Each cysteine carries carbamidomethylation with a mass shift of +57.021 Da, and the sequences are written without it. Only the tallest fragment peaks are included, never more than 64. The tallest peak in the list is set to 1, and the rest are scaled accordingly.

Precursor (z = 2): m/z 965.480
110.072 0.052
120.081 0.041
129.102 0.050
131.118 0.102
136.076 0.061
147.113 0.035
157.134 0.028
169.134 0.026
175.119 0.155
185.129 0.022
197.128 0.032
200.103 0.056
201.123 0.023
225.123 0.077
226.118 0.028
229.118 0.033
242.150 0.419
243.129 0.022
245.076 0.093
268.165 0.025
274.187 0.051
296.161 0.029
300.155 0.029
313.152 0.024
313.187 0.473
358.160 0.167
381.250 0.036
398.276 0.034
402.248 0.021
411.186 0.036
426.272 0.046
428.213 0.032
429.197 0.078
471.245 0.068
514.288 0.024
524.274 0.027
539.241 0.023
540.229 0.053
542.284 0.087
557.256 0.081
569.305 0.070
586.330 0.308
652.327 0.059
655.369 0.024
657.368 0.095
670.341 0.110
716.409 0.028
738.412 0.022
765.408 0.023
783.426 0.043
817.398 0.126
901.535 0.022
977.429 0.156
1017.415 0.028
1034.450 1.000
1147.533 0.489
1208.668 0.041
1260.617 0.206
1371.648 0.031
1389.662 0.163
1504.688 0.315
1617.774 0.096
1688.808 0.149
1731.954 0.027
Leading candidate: IQAIDELIGCCAPSQVR
Match probability: 99%
Modified residues: only the fixed ones; Share of listed intensity explained: 85%; Backbone bonds with an ion: 14 of 16; Precursor neutral mass: 1928.945 Da; Stretches of unproven order: I1-Q2, P13-S14
Marked peaks:
int. AI-28: 157.134
y1: 175.119
int. AI: 185.129
int. QA: 200.103
int. ID-28: 201.123
b2-17: 225.123
int. ID: 229.118
b2: 242.150
int. DE: 245.076
y2: 274.187
b3-17: 296.161
int. AID: 300.155
int. PSQ: 313.152
b3: 313.187
int. IDE: 358.160
a4: 398.276
y3: 402.248
b4: 426.272
int. QAID: 428.213
int. AIDE: 429.197
int. IDEL: 471.245
b5-17: 524.274
y5-17: 569.305
y5: 586.330
b6-18: 652.327
y6: 657.368
b6: 670.341
b7-18: 765.408
b7: 783.426
y7: 817.398
y8: 977.429
y9-17: 1017.415
y9: 1034.450
y10: 1147.533
y11: 1260.617
y12-18: 1371.648
y12: 1389.662
y13: 1504.688
y14: 1617.774
y15: 1688.808

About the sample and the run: Species in the dataset: Spodoptera frugiperda and Trichoplusia ni. The enzyme used for digestion was trypsin. Note that fragments of known charge are reported as if singly charged.